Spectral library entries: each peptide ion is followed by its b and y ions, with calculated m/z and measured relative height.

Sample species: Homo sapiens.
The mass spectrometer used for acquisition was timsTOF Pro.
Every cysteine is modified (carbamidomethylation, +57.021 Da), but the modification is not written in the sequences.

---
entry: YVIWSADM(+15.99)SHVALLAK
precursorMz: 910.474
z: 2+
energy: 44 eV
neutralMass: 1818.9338
peaks:
- [218.150, 85.4, "y2+"]
- [263.139, 58.0, "b2+"]
- [331.234, 52.9, "y3+"]
- [376.223, 89.8, "b3+"]
- [444.318, 58.6, "y4+"]
- [515.355, 95.6, "y5+"]
- [562.302, 100.0, "b4+"]
- [614.424, 72.0, "y6+"]
- [649.334, 51.6, "b5+"]
- [720.372, 51.6, "b6+"]
- [751.482, 32.5, "y7+"]
- [835.398, 42.0, "b7+"]
- [838.515, 33.8, "y8+"]
- [982.434, 32.5, "b8+"]
- [985.550, 17.8, "y9+"]
- [1100.577, 36.3, "y10+"]
- [1171.614, 35.7, "y11+"]
- [1206.525, 31.2, "b10+"]
- [1258.646, 32.5, "y12+"]
- [1305.593, 23.6, "b11+"]
- [1376.630, 17.2, "b12+"]
- [1444.725, 19.1, "y13+"]
- [1489.714, 14.0, "b13+"]

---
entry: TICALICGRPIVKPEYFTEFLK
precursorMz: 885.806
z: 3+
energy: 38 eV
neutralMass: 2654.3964
peaks:
- [215.139, 92.8, "b2+"]
- [446.207, 53.0, "b4+"]
- [536.308, 54.2, "y4+"]
- [559.291, 63.9, "b5+"]
- [587.295, 53.0, "y9++"]
- [637.356, 12.0, "y5+"]
- [651.342, 72.3, "y10++"]
- [672.375, 62.6, "b6+"]
- [784.424, 65.0, "y6+"]
- [854.966, 12.0, "b15++"]
- [883.996, 91.6, "y14++"]
- [889.427, 15.7, "b8+"]
- [912.506, 41.0, "y15++"]
- [992.522, 94.0, "y16++"]
- [1045.528, 13.3, "b9+"]
- [1049.064, 92.8, "y17++"]
- [1105.606, 66.3, "y18++"]
- [1141.124, 100.0, "y19++"]
- [1173.583, 13.3, "y9+"]
- [1221.140, 80.7, "y20++"]
- [1255.665, 66.3, "b11+"]

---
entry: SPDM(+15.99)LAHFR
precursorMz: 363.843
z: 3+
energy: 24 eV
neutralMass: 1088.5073
peaks:
- [230.127, 40.9, "y3++"]
- [300.119, 32.1, "b3+"]
- [322.187, 68.8, "y2+"]
- [395.705, 28.8, "y6++"]
- [447.154, 20.5, "b4+"]
- [453.219, 27.4, "y7++"]
- [458.205, 5.6, "b8++"]
- [459.246, 100.0, "y3+"]
- [530.283, 49.8, "y4+"]
- [631.276, 27.9, "b6+"]
- [643.367, 41.9, "y5+"]
- [790.403, 35.4, "y6+"]
- [905.430, 29.8, "y7+"]

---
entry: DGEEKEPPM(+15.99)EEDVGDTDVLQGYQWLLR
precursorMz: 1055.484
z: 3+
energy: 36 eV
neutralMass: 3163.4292
peaks:
- [288.203, 38.9, "y2+"]
- [302.098, 55.6, "b3+"]
- [401.287, 33.3, "y3+"]
- [431.141, 26.2, "b4+"]
- [532.288, 40.5, "y8++"]
- [587.366, 100.0, "y4+"]
- [588.830, 43.7, "y9++"]
- [638.364, 38.9, "y10++"]
- [644.256, 94.4, "b11++"]
- [688.278, 76.2, "b6+"]
- [701.769, 76.2, "b12++"]
- [715.425, 61.1, "y5+"]
- [746.401, 61.1, "y12++"]
- [751.304, 51.6, "b13++"]
- [785.331, 9.5, "b7+"]
- [832.426, 43.7, "y14++"]
- [837.328, 34.9, "b15++"]
- [878.488, 31.7, "y6+"]
- [882.384, 18.2, "b8+"]
- [887.852, 37.3, "b16++"]
- [935.510, 61.1, "y7+"]
- [945.365, 70.7, "b17++"]
- [994.899, 79.3, "b18++"]
- [1051.441, 65.9, "b19++"]
- [1063.568, 38.9, "y8+"]
- [1068.516, 48.4, "y18++"]
- [1115.471, 87.3, "b20++"]
- [1143.981, 41.3, "b21++"]
- [1176.652, 32.5, "y9+"]
- [1190.560, 7.9, "y20++"]
- [1225.513, 44.4, "b22++"]
- [1239.086, 34.9, "y21++"]
- [1287.505, 8.7, "b11+"]
- [1289.542, 19.8, "b23++"]
- [1303.608, 36.5, "y22++"]
- [1382.582, 37.3, "b24++"]
- [1390.748, 35.7, "y11+"]
- [1402.531, 41.3, "b12+"]
- [1439.124, 35.7, "b25++"]
- [1491.795, 38.1, "y12+"]
- [1495.666, 31.7, "b26++"]
- [1663.844, 37.3, "y14+"]

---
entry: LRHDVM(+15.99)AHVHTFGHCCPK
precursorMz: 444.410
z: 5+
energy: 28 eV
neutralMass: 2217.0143
peaks:
- [244.166, 14.9, "y2+"]
- [261.643, 41.1, "b4++"]
- [270.192, 78.0, "b2+"]
- [311.177, 44.7, "b5++"]
- [351.147, 46.4, "y5++"]
- [384.695, 24.4, "b6++"]
- [404.196, 46.4, "y3+"]
- [407.251, 80.4, "b3+"]
- [488.743, 31.5, "b8++"]
- [503.715, 35.7, "y8++"]
- [522.278, 76.2, "b4+"]
- [538.277, 47.0, "b9++"]
- [564.227, 100.0, "y4+"]
- [572.245, 23.2, "y9++"]
- [606.806, 14.9, "b10++"]
- [621.347, 43.5, "b5+"]
- [621.779, 41.7, "y10++"]
- [701.286, 37.5, "y5+"]
- [758.307, 42.8, "y6+"]
- [768.382, 25.6, "b6+"]
- [839.419, 14.9, "b7+"]
- [905.376, 17.9, "y7+"]
- [906.392, 11.9, "y15++"]
- [976.478, 64.3, "b8+"]
- [1006.423, 29.2, "y8+"]
- [1143.482, 14.3, "y9+"]

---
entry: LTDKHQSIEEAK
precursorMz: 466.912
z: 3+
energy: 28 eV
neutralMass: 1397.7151
peaks:
- [347.193, 21.2, "y3+"]
- [405.709, 79.6, "b7++"]
- [471.238, 58.5, "y8++"]
- [476.235, 46.6, "y4+"]
- [526.772, 94.1, "b9++"]
- [535.285, 33.1, "y9++"]
- [589.319, 39.0, "y5+"]
- [592.799, 50.8, "y10++"]
- [595.320, 40.7, "b5+"]
- [643.323, 100.0, "y11++"]
- [676.351, 55.1, "y6+"]
- [723.378, 36.5, "b6+"]
- [804.410, 58.5, "y7+"]
- [810.410, 39.0, "b7+"]
- [941.469, 20.3, "y8+"]
- [1069.564, 59.3, "y9+"]
- [1184.591, 25.4, "y10+"]

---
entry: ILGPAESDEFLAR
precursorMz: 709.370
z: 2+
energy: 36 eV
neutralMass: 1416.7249
peaks:
- [227.175, 41.5, "b2+"]
- [246.156, 21.9, "y2+"]
- [284.197, 48.8, "b3+"]
- [359.240, 32.5, "y3+"]
- [452.287, 30.9, "b5+"]
- [506.309, 27.6, "y4+"]
- [581.329, 21.1, "b6+"]
- [635.351, 56.9, "y5+"]
- [668.361, 21.1, "b7+"]
- [750.378, 50.4, "y6+"]
- [837.410, 100.0, "y7+"]
- [912.431, 50.4, "b9+"]
- [966.453, 56.1, "y8+"]
- [1037.490, 31.7, "y9+"]
- [1059.499, 49.6, "b10+"]
- [1134.543, 49.6, "y10+"]
- [1191.564, 72.4, "y11+"]
- [1304.648, 36.6, "y12+"]